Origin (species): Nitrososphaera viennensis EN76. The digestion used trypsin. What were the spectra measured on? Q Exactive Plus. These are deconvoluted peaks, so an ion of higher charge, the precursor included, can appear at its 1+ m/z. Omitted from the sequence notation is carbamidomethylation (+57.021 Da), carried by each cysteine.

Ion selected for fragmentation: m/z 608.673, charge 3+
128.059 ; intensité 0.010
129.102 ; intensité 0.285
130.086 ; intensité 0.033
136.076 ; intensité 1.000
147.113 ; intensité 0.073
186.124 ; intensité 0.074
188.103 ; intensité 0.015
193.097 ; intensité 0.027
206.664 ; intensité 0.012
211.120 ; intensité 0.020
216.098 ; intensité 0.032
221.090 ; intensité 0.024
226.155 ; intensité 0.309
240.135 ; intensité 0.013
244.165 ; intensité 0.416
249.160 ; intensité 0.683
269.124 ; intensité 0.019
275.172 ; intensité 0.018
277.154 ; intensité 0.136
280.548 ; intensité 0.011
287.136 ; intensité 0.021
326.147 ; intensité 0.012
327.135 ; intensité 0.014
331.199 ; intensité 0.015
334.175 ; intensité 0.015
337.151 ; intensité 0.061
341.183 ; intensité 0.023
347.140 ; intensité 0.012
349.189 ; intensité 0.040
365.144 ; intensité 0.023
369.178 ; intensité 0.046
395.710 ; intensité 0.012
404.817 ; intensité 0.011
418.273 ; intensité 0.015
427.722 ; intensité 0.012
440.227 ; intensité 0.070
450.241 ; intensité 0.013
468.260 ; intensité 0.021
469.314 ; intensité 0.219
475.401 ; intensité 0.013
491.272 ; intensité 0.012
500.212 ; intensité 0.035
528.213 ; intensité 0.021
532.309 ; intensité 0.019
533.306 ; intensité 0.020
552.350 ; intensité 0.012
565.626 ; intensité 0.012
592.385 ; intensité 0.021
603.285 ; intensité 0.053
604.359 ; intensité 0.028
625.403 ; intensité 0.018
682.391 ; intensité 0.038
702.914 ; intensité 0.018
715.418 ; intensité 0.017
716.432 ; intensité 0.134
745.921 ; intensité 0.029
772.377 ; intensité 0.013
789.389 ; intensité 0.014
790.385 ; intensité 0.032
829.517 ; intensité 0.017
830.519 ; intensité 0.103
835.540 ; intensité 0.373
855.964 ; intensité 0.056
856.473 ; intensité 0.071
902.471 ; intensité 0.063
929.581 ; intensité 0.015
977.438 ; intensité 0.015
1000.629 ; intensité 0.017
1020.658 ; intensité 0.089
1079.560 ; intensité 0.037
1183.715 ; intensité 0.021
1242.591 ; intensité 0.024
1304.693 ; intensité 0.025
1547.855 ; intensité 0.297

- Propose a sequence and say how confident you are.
  LYGSGYYGKPLGVPKPK (confidence 99%)

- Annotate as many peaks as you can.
  147.113 -> y1 +K | 244.165 -> y2 +P | 469.314 -> y4 +PK | 625.403 -> y6 +GV | 835.540 -> y8 +PL | 418.273 -> y8^2 | 1020.658 -> y10 +GK | 1183.715 -> y11 +Y | 745.921 -> y14^2 +SGY | 1547.855 -> y15 +G | 855.964 -> y16^2 +Y | 277.154 -> b2 +LY | 334.175 -> b3 +G | 129.102 -> y1-H2O | 130.086 -> y1-NH3 | 226.155 -> y2-H2O | 249.160 -> a2 | 186.124 -> GK internal | 193.097 -> YG-CO internal | 221.090 -> YG internal | 327.135 -> YY internal | 349.189 -> YGK internal | 365.144 -> YGSG internal | 592.385 -> PLGVPK internal | 136.076 -> imm(Y) | 856.473 -> y16^2 isotope

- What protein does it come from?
  tRNA-splicing endonuclease (endA2, A0A060HD49), residues 28 to 44.

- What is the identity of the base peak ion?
  The peak at m/z 136.076 is the ion imm(Y), which here means the immonium ion of tyrosine.

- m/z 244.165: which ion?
  m/z 244.165 corresponds to y2, i.e. the last 2 residues (PK), charge 1+.

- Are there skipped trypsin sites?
  Count: 0.